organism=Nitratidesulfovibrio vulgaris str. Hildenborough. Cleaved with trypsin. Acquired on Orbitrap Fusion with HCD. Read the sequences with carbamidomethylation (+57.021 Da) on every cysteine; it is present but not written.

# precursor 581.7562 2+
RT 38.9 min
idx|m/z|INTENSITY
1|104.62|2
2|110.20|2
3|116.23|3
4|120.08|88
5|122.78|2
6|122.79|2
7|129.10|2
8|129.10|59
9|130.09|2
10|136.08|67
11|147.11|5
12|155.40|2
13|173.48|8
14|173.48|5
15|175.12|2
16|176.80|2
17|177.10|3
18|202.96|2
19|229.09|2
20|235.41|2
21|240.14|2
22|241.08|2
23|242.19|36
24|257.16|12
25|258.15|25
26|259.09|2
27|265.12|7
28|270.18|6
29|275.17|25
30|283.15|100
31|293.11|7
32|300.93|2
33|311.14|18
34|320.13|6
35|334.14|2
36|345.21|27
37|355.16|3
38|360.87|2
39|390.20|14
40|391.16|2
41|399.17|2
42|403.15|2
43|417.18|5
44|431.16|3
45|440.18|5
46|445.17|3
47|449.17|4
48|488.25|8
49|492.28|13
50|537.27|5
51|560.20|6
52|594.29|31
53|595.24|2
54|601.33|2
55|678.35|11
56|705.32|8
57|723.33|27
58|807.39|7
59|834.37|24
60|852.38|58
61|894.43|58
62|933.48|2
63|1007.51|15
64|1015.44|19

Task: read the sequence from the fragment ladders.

The precursor at m/z 581.7562, charge 2+, has a neutral mass of 1161.498 Da.

y ions in order from the C-terminus, measured from water plus a proton (19.018):
y1 147.11: +128.09 = K
y2 275.17: +128.06 = Q
y3 390.20: +115.03 = D
y4 537.27: +147.07 = F
y5 594.29: +57.02 = G
y6 723.33: +129.04 = E
y7 852.38: +129.05 = E
y8 1015.44: +163.06 = Y
What remains between the final y ion and the whole peptide (MH+)? 147.07 = F

Beginning at a proton (1.007), read the b ions from the N-terminus:
b2 311.14: +310.13 = a mass that would fit F + Y
b3 440.18: +129.04 = E

The peptide that matches is FYEEGFDQK, with a calculated mass of 1161.498 Da.

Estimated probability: 0.99
Fragment annotation: 147.11 y1; 275.17 y2; 390.20 y3; 537.27 y4; 594.29 y5; 723.33 y6; 852.38 y7; 1015.44 y8; 311.14 b2; 440.18 b3; 129.10 y1-H2O; 130.09 y1-NH3; 257.16 y2-H2O; 258.15 y2-NH3; 705.32 y6-H2O; 834.37 y7-H2O; 283.15 a2; 241.08 internal EE-H2O; 259.09 internal EE; 265.12 internal YE-CO; 293.11 internal YE; 320.13 internal GFD; 334.14 internal EGF; 391.16 internal FDQ; 449.17 internal EGFD; 120.08 immonium F; 136.08 immonium Y